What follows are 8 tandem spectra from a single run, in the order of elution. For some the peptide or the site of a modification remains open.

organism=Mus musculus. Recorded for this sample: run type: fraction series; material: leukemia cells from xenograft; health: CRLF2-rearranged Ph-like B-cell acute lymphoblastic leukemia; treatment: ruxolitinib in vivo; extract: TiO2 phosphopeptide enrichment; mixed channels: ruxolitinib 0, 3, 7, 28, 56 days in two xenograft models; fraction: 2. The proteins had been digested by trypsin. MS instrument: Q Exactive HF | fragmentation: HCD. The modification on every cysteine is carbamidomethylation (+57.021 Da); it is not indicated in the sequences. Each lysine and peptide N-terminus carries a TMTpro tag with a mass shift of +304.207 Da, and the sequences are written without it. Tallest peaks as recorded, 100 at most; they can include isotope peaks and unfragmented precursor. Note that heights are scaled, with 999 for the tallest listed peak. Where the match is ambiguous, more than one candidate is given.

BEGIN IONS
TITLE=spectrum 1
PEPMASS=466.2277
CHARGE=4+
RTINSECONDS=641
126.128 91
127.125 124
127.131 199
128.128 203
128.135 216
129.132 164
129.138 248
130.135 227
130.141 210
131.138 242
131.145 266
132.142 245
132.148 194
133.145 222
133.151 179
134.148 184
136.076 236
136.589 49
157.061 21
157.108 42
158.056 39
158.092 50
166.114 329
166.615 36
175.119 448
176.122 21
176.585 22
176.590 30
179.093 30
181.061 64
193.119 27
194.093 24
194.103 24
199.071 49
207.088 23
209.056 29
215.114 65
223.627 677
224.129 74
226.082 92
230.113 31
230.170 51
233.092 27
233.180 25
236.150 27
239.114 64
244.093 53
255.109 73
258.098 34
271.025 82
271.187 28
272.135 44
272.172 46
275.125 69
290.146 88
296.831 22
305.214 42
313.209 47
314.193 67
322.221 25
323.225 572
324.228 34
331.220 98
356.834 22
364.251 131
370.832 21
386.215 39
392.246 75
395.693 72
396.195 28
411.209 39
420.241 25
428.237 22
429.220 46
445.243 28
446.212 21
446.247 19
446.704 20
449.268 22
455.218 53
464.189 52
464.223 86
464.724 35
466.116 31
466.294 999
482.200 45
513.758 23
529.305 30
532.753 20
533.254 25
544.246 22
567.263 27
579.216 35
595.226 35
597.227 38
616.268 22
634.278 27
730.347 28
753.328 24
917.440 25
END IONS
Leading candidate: ENYSHHTQDDRR [85%]
Modified residues: only the fixed ones; Matched intensity: 64%; Observed mass: 1860.882 Da
Labelled peaks:
  126.128 reporter
  127.125 reporter
  127.131 reporter
  128.128 reporter
  128.135 reporter
  129.132 reporter
  129.138 reporter
  130.135 reporter
  130.141 reporter
  131.138 reporter
  131.145 reporter
  132.142 reporter
  132.148 reporter
  133.145 reporter
  133.151 reporter
  134.148 reporter
  136.076 imm. Y
  157.108 y1-18
  158.092 y1-17
  166.114 y2^2
  166.615 y2^2 iso1
  175.119 y1
  176.122 y1 iso1
  215.114 y3-17^2
  223.627 y3^2
  224.129 y3^2 iso1
  230.113 int. TQ
  239.114 int. HT
  244.093 int. QD
  272.135 y4-18^2
  275.125 int. HH
  305.214 intact tag
  313.209 y2-18
  314.193 y2-17
  331.220 y2
  395.693 y6^2
  396.195 y6^2 iso1
  428.237 y3-18
  429.220 y3-17
  455.218 y7-18^2
  464.223 y7^2
  464.724 y7^2 iso1
  482.200 int. HTQD
  532.753 y8^2
  533.254 y8^2 iso1
  544.246 y4-17
  567.263 y9-18^2
  917.440 b5-18

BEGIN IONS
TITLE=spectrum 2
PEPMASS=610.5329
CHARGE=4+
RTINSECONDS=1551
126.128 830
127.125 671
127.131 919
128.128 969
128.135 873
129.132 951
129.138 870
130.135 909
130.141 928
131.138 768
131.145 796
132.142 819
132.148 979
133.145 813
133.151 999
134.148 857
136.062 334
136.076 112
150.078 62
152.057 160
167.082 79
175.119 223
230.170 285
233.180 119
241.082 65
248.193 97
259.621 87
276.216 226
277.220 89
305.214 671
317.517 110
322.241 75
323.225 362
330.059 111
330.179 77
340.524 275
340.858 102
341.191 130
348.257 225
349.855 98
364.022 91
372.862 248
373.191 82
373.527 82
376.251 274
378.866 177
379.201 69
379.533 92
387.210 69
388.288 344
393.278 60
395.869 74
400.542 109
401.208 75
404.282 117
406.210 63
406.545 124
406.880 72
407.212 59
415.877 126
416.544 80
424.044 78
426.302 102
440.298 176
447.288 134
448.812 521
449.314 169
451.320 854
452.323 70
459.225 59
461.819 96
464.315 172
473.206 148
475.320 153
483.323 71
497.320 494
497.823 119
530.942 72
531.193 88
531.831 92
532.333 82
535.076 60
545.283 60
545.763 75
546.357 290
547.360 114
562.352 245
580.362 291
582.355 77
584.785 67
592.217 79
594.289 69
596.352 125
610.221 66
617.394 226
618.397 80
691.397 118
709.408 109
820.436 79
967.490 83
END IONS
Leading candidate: VAEFT[Phospho]T[Phospho]NLMEEEEK via the M+1 peak [95%]
Modified residues: phosphorylation on T5 and phosphorylation on T6; Matched intensity: 63%; Observed mass: 2438.102 Da (M+1 peak)
Labelled peaks:
  126.128 reporter
  127.125 reporter
  127.131 reporter
  128.128 reporter
  128.135 reporter
  129.132 reporter
  129.138 reporter
  130.135 reporter
  130.141 reporter
  131.138 reporter
  131.145 reporter
  132.142 reporter
  132.148 reporter
  133.145 reporter
  133.151 reporter
  134.148 reporter
  305.214 intact tag
  404.282 b1
  451.320 y1
  452.323 y1 iso1
  475.320 b2
  562.352 y2-18
  580.362 y2
  691.397 y3-18
  709.408 y3
  820.436 y4-18
  967.490 y5

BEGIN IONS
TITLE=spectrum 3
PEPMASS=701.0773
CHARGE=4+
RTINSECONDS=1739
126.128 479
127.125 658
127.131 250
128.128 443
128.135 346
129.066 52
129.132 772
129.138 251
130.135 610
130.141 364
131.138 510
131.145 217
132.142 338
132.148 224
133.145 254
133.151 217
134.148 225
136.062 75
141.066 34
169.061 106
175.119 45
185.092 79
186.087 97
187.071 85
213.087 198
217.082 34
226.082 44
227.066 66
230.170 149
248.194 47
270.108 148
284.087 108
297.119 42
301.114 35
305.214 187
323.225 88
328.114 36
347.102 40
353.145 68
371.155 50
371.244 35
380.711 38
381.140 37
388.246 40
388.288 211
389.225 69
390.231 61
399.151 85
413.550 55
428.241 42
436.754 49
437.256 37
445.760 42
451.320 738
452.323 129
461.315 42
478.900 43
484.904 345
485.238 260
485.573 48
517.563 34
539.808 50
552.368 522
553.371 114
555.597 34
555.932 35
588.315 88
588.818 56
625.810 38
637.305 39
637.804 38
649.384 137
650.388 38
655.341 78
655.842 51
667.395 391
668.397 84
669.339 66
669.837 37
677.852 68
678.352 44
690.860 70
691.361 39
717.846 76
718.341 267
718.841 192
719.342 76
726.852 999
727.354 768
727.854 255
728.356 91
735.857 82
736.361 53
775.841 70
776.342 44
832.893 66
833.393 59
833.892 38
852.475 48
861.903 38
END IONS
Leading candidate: RASRDS[Phospho]FCADPDGEGQDTK via the M+1 peak [70%] / RAS[Phospho]RDSFCADPDGEGQDTK via the M+1 peak [30%]
Observed mass: 2800.280 Da (M+1 peak)
Labelled peaks (first sequence):
  126.128 reporter
  127.125 reporter
  127.131 reporter
  128.128 reporter
  128.135 reporter
  129.132 reporter
  129.138 reporter
  130.135 reporter
  130.141 reporter
  131.138 reporter
  131.145 reporter
  132.142 reporter
  132.148 reporter
  133.145 reporter
  133.151 reporter
  134.148 reporter
  185.092 int. DP-28
  186.087 int. GQ
  187.071 int. AD
  213.087 int. DP
  217.082 int. DT
  270.108 int. PDG
  301.114 int. GQD
  305.214 intact tag
  328.114 int. DPD
  347.102 int. CAD
  388.246 b4^2
  389.225 y4-18^2
  399.151 int. ADPD
  436.754 b5-18^2
  437.256 b5-18^2 iso1
  445.760 b5^2
  451.320 y1
  452.323 y1 iso1
  461.315 b1
  517.563 b10^3
  552.368 y2
  553.371 y2 iso1
  625.810 y9^2
  649.384 y3-18
  650.388 y3-18 iso1
  667.395 y3
  668.397 y3 iso1
  669.339 b9-98^2
  669.837 b9-98^2 iso1
  726.852 b10-98^2
  727.354 b10-98^2 iso1
  727.854 b10-98^2 iso2
  728.356 b10-98^2 iso3
  775.841 b10^2
  776.342 b10^2 iso1
  832.893 b12-98^2
  833.393 b12-98^2 iso1
  833.892 b12-98^2 iso2
  852.475 y5

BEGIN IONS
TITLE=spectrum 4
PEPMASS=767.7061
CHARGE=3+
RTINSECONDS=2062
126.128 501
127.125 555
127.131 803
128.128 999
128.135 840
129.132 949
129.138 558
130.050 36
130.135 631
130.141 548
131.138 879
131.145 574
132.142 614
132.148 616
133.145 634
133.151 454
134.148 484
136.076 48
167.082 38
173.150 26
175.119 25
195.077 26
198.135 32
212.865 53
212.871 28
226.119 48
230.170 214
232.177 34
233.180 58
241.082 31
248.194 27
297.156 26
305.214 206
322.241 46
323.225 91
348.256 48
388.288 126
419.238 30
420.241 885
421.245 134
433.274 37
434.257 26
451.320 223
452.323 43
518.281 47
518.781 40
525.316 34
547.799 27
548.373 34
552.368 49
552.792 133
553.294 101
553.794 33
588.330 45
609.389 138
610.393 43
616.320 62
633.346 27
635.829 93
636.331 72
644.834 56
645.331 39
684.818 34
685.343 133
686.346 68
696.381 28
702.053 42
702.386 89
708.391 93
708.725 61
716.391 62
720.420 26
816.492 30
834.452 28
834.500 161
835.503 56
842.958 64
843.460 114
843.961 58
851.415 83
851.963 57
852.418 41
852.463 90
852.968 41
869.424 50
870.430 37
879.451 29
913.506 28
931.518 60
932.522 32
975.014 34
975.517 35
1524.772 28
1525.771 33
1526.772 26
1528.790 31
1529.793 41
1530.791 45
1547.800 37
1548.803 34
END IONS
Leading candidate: DPAGAYRS[Phospho]PS[Phospho]PQGTK via the M+1 peak [95%]
Modified residues: phosphorylation on S8 and phosphorylation on S10; Matched intensity: 81%; Observed mass: 2300.096 Da (M+1 peak)
Labelled peaks:
  126.128 reporter
  127.125 reporter
  127.131 reporter
  128.128 reporter
  128.135 reporter
  129.132 reporter
  129.138 reporter
  130.135 reporter
  130.141 reporter
  131.138 reporter
  131.145 reporter
  132.142 reporter
  132.148 reporter
  133.145 reporter
  133.151 reporter
  134.148 reporter
  136.076 imm. Y
  226.119 int. PAG
  297.156 int. PAGA
  305.214 intact tag
  420.241 b1
  421.245 b1 iso1
  451.320 y1
  452.323 y1 iso1
  518.281 b7^2
  518.781 b7^2 iso1
  552.368 y2
  552.792 b8-98^2
  553.294 b8-98^2 iso1
  553.794 b8-98^2 iso2
  588.330 b3
  609.389 y3
  610.393 y3 iso1
  616.320 int. PAGAYR
  684.818 b10-98^2
  716.391 b5
  720.420 y4-17
  816.492 y5-18
  834.500 y5
  835.503 y5 iso1
  879.451 b6

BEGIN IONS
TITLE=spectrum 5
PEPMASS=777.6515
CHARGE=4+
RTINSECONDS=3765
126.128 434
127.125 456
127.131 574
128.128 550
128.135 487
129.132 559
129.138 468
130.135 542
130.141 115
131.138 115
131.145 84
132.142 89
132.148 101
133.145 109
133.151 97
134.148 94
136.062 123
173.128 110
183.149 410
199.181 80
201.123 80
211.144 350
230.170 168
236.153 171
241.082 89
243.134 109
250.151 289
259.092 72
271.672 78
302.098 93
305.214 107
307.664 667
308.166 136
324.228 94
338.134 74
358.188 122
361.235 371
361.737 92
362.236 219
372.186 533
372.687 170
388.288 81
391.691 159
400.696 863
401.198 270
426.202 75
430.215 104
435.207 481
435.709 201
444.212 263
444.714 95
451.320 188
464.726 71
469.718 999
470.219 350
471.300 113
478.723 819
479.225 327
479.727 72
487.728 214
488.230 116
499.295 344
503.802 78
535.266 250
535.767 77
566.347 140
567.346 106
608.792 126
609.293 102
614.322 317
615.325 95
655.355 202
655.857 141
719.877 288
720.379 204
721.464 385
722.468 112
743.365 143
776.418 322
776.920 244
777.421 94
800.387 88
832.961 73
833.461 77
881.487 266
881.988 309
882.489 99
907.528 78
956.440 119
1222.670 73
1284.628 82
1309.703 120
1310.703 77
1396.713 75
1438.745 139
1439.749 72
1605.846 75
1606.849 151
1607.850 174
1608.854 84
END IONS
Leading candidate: GHDEGSSLEEPLIESSEVADNRK via the M+1 peak [99%]
Modified residues: only the fixed ones; Matched intensity: 80%; Observed mass: 3106.577 Da (M+1 peak)
Labelled peaks:
  126.128 reporter
  127.125 reporter
  127.131 reporter
  128.128 reporter
  128.135 reporter
  129.132 reporter
  129.138 reporter
  130.135 reporter
  130.141 reporter
  131.138 reporter
  131.145 reporter
  132.142 reporter
  132.148 reporter
  133.145 reporter
  133.151 reporter
  134.148 reporter
  173.128 int. SL-28
  183.149 int. PL-28
  201.123 int. SL
  211.144 int. PL
  241.082 int. EE-18
  243.134 int. LE
  250.151 b2^2
  259.092 int. EE
  302.098 int. DEG
  305.214 intact tag
  307.664 b3^2
  308.166 b3^2 iso1
  324.228 int. PLI
  361.235 y3^2
  361.737 y3^2 iso1
  372.186 b4^2
  372.687 b4^2 iso1
  391.691 b5-18^2
  400.696 b5^2
  401.198 b5^2 iso1
  435.207 b6-18^2
  435.709 b6-18^2 iso1
  444.212 b6^2
  444.714 b6^2 iso1
  451.320 y1
  471.300 a2
  478.723 b7-18^2
  479.225 b7-18^2 iso1
  479.727 b7-18^2 iso2
  487.728 b7^2
  488.230 b7^2 iso1
  499.295 b2
  503.802 y6^2
  535.266 b8-18^2
  535.767 b8-18^2 iso1
  608.792 b9^2
  609.293 b9^2 iso1
  614.322 b3
  615.325 b3 iso1
  655.355 y9^2
  655.857 y9^2 iso1
  719.877 y10^2
  720.379 y10^2 iso1
  721.464 y3
  722.468 y3 iso1
  743.365 b4
  800.387 b5
  832.961 y12^2
  833.461 y12^2 iso1
  881.487 y13^2
  881.988 y13^2 iso1
  882.489 y13^2 iso2
  907.528 y5
  956.440 b7-18
  1222.670 y8
  1309.703 y9
  1310.703 y9 iso1
  1438.745 y10
  1439.749 y10 iso1

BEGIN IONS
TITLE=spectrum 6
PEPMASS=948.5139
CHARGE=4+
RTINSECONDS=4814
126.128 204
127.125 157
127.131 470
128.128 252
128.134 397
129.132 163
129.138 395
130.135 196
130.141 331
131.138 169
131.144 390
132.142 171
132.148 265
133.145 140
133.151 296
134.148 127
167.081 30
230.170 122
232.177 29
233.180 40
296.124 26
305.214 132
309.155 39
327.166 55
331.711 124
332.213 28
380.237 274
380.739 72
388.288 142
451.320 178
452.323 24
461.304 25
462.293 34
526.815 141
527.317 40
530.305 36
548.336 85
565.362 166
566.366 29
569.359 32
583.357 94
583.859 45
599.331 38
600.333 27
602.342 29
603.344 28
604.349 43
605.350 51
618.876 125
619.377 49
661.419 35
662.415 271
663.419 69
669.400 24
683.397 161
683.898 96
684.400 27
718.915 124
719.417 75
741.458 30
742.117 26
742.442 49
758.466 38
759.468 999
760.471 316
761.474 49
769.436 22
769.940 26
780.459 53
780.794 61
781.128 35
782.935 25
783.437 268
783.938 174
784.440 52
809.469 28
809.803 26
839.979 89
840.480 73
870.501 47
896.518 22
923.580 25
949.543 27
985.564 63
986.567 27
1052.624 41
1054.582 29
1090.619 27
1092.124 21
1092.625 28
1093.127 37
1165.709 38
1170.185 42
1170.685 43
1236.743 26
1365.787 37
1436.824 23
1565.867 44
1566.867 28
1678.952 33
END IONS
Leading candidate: WKVISPTGNEAM[Oxidation]VPS[Phospho]VCFLIPPPNK via the M+1 peak [60%] / WKVIS[Phospho]PTGNEAM[Oxidation]VPSVCFLIPPPNK via the M+1 peak [10%] / WKVISPTGNEAMVPS[Phospho]VCFLIP[Oxidation]PPNK via the M+1 peak [5%] / WKVISPTGNEAMVP[Oxidation]S[Phospho]VCFLIPPPNK via the M+1 peak [5%]
Observed mass: 3790.026 Da (M+1 peak)
Labelled peaks (first sequence):
  126.128 reporter
  127.125 reporter
  127.131 reporter
  128.128 reporter
  128.134 reporter
  129.132 reporter
  129.138 reporter
  130.135 reporter
  130.141 reporter
  131.138 reporter
  131.144 reporter
  132.142 reporter
  132.148 reporter
  133.145 reporter
  133.151 reporter
  134.148 reporter
  305.214 intact tag
  309.155 int. PPN
  331.711 y3^2
  332.213 y3^2 iso1
  380.237 y4^2
  380.739 y4^2 iso1
  451.320 y1
  452.323 y1 iso1
  548.336 y2-17
  565.362 y2
  566.366 y2 iso1
  662.415 y3
  663.419 y3 iso1
  741.458 y4-18
  742.442 y4-17
  759.468 y4
  760.471 y4 iso1
  761.474 y4 iso2
  896.518 b11^2

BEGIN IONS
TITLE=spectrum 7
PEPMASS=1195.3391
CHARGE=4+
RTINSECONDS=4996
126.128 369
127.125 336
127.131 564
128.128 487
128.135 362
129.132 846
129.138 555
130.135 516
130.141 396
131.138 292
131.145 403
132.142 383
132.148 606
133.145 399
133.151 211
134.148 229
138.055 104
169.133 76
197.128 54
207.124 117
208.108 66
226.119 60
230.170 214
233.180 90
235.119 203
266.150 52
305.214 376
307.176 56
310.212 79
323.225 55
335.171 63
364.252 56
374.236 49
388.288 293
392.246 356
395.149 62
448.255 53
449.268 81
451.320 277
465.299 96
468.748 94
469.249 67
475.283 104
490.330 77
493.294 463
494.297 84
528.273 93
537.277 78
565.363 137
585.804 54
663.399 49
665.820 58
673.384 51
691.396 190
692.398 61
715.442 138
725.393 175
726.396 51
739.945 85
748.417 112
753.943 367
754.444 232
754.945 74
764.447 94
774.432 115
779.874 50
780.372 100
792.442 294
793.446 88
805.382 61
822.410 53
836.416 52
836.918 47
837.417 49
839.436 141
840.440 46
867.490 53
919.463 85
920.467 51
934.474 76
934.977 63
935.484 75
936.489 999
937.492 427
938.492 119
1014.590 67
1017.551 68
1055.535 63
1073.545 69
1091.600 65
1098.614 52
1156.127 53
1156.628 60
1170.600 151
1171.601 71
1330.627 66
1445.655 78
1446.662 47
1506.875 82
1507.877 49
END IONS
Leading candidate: STPTTPQGKPETTFLDQGCSS[Phospho]PVLIDCPHPNCNK via the M+2 peak [35%] / STPTTPQGKPET[Phospho]TFLDQGCSSPVLIDCPHPNCNK via the M+2 peak [30%] / STPTTPQGKPETT[Phospho]FLDQGCSSPVLIDCPHPNCNK via the M+2 peak [25%] / STPTTPQGKPETTFLDQGCS[Phospho]SPVLIDCPHPNCNK via the M+2 peak [10%]
Observed mass: 4777.327 Da (M+2 peak)
Labelled peaks (first sequence):
  126.128 reporter
  127.125 reporter
  127.131 reporter
  128.128 reporter
  128.135 reporter
  129.132 reporter
  129.138 reporter
  130.135 reporter
  130.141 reporter
  131.138 reporter
  131.145 reporter
  132.142 reporter
  132.148 reporter
  133.145 reporter
  133.151 reporter
  134.148 reporter
  169.133 int. PV-28
  197.128 int. PV
  207.124 int. PH-28
  226.119 int. PQ
  235.119 int. PH
  305.214 intact tag
  310.212 int. PVL
  364.252 a1
  392.246 b1
  395.149 int. CPH
  451.320 y1
  465.299 a2
  468.748 y5^2
  469.249 y5^2 iso1
  475.283 b2-18
  490.330 int. GK
  493.294 b2
  494.297 b2 iso1
  537.277 y6^2
  565.363 y2
  585.804 y7^2
  663.399 a4
  665.820 y8^2
  673.384 b4-18
  691.396 b4
  692.398 b4 iso1
  715.442 int. PQGK
  725.393 y3
  726.396 y3 iso1
  753.943 b9^2
  754.444 b9^2 iso1
  754.945 b9^2 iso2
  764.447 a5
  774.432 b5-18
  779.874 y10^2
  780.372 y10^2 iso1
  792.442 b5
  793.446 b5 iso1
  822.410 y4-17
  836.416 y11^2
  836.918 y11^2 iso1
  837.417 y11^2 iso2
  839.436 y4
  840.440 y4 iso1
  919.463 y5-17
  920.467 y5-17 iso1
  934.474 y13^2
  934.977 y13^2 iso1
  935.484 y13^2 iso2
  936.489 y5
  937.492 y5 iso1
  938.492 y5 iso2
  1017.551 b7
  1073.545 y6
  1170.600 y7
  1171.601 y7 iso1
  1330.627 y8
  1445.655 y9
  1446.662 y9 iso1
  1506.875 b9
  1507.877 b9 iso1

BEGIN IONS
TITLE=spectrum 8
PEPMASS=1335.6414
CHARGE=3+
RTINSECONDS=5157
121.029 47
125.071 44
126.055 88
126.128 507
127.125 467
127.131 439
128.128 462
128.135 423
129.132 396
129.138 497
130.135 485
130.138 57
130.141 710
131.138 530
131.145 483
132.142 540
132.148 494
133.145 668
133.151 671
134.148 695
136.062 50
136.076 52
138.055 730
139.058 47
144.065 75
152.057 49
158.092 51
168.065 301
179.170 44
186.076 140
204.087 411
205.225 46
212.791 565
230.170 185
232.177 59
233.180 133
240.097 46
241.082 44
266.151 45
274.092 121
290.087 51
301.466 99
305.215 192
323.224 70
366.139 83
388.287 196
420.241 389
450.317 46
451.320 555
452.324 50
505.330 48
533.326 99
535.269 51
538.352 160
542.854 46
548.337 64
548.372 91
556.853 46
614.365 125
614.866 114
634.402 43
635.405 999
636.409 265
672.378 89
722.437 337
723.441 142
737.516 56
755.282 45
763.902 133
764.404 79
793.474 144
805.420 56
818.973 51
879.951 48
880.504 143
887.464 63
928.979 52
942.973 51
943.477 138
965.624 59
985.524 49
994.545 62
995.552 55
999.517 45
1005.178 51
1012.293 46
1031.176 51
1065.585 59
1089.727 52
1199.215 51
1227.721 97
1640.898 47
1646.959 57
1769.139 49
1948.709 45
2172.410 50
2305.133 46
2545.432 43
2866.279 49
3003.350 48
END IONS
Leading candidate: DIKFDDS[Phospho]DTEQIAEEGDDNLANSASPSK via the M+1 peak [85%] / DIKFDDS[Phospho]DTEQIAEEGDDN[Deamidated]LANSASPSK [10%]
Modified residues: phosphorylation on S7; Matched intensity: 71%; Observed mass: 4003.902 Da (M+1 peak)
Labelled peaks (first sequence):
  126.128 reporter
  127.125 reporter
  127.131 reporter
  128.128 reporter
  128.135 reporter
  129.132 reporter
  129.138 reporter
  130.135 reporter
  130.138 reporter
  130.141 reporter
  131.138 reporter
  131.145 reporter
  132.142 reporter
  132.148 reporter
  133.145 reporter
  133.151 reporter
  134.148 reporter
  305.215 intact tag
  420.241 b1
  451.320 y1
  452.324 y1 iso1
  505.330 a2
  533.326 b2
  538.352 y2
  548.337 b4-17^2
  556.853 b4^2
  614.365 b5^2
  614.866 b5^2 iso1
  635.405 y3
  636.409 y3 iso1
  722.437 y4
  723.441 y4 iso1
  763.902 b8-98^2
  764.404 b8-98^2 iso1
  793.474 y5
  880.504 y6
  942.973 b11-98^2
  943.477 b11-98^2 iso1
  965.624 b3
  994.545 y7
  995.552 y7 iso1
  999.517 b12-98^2
  1065.585 y8
  1227.721 b5